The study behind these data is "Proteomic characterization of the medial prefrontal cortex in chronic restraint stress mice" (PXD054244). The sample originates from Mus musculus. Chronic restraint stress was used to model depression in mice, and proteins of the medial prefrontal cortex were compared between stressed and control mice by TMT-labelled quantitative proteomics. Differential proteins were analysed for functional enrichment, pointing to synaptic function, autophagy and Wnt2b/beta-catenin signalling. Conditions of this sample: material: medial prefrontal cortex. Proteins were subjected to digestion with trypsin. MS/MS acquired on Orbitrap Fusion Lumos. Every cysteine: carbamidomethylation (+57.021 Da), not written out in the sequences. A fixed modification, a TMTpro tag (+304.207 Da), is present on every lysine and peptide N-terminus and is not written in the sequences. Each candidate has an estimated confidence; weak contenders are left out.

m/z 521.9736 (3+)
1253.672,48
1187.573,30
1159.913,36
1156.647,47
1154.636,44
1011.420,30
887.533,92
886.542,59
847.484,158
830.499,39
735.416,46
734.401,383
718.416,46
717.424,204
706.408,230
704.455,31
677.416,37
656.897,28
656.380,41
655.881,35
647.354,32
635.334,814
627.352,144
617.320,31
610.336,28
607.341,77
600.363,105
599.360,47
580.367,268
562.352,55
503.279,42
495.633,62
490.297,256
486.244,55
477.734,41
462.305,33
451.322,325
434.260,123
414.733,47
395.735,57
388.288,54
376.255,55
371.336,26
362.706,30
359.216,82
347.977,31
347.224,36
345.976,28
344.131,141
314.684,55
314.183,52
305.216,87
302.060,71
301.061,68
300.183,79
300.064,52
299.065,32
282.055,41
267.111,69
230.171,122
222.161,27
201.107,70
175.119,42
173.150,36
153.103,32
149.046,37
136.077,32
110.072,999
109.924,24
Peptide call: ESNVLHEK
Probability correct: 0.99
Competing matches: none close
PTMs: only the fixed ones; Molecular formula: C56[13C]14H116N14[15N]4O21; Calculated mass: 1562.8914 Da; Mass error: +4.9 ppm; Bond coverage: 6 of 7; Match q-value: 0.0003; Protein match: Golgi-resident adenosine 3',5'-bisphosphate 3'-phosphatase (Bpnt2, Q80V26); Location: 84-91; Precursor neutral mass: 1562.899 Da; Order taken from the database: S2-N3
Annotation: imm H at 110.07 | b3+ at 635.33 | b4+ at 734.40 | y1+ at 451.32 | y2+ at 580.37 | a4+ at 706.41 | y3+ at 717.42 | b5+ at 847.48 | b1+ at 434.26 | cleaved tag at 305.22 | y3++ at 359.22 | a3+ at 607.34 | internal-HE at 267.11 | y2-H2O+ at 562.35 | b2-H2O+ at 503.28 | y4+ at 830.50 | b3-H2O+ at 617.32